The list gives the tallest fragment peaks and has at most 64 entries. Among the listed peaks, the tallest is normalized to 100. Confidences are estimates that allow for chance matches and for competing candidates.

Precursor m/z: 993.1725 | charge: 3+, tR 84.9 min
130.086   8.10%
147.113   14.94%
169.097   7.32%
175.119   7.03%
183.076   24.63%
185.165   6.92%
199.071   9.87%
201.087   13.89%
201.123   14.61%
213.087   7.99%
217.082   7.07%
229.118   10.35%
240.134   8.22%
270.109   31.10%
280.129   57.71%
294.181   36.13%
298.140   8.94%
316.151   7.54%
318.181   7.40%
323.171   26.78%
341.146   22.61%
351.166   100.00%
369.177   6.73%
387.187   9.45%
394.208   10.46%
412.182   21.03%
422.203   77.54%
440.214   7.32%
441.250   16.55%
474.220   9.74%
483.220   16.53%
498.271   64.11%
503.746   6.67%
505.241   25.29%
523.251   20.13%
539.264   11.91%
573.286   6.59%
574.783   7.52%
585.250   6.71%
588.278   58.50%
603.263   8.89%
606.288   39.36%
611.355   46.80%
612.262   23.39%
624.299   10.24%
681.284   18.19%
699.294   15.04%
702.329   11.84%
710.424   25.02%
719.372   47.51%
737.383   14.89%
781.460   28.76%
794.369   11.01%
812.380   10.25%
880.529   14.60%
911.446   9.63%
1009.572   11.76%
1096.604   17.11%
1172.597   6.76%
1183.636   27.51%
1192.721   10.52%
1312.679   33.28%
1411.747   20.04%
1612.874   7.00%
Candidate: [+42.0106]-TGPAATTLPDGAAAESLVESSEVAVIGFFK
Assignment confidence: almost certain
Modified residues: acetylation on the N-terminus
Theoretical neutral mass: 2976.4968 Da
Explained intensity: 69%
Bond coverage: 17 of 29
Organism: Homo sapiens
Measured neutral mass: 2976.496 Da
Order taken from the database: T1-G2, T6-L17
Matched peaks: 147.113 = y1, 294.181 = y2, 441.250 = y3, 498.271 = y4, 611.355 = y5, 710.424 = y6, 781.460 = y7, 880.529 = y8, 1009.572 = y9, 1096.604 = y10, 1183.636 = y11, 1312.679 = y12, 1411.747 = y13, 201.087 = b2, 298.140 = b3, 369.177 = b4, 440.214 = b5, 130.086 = y1-NH3, 183.076 = b2-H2O, 280.129 = b3-H2O, 351.166 = b4-H2O, 422.203 = b5-H2O, 523.251 = b6-H2O, 624.299 = b7-H2O, 737.383 = b8-H2O, 169.097 = int PA, 199.071 = int ES-H2O, 201.123 = int SL, 213.087 = int PD, 217.082 = int ES, 229.118 = int VE, 240.134 = int PAA, 270.109 = int PDG, 316.151 = int VES, 318.181 = int IGF, 341.146 = int PDGA, 387.187 = int SEVA, 412.182 = int PDGAA, 483.220 = int PDGAAA

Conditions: Organism(s): Homo sapiens. Recorded for this sample: clinical group: histologically normal; time: fetal; material: heart; extract: SDS-PAGE gel protein fractionation; method: gel fractionation, LTQ Orbitrap Velos; fraction: 14. Protein digestion was performed with trypsin. Tandem mass spectra were obtained by HCD.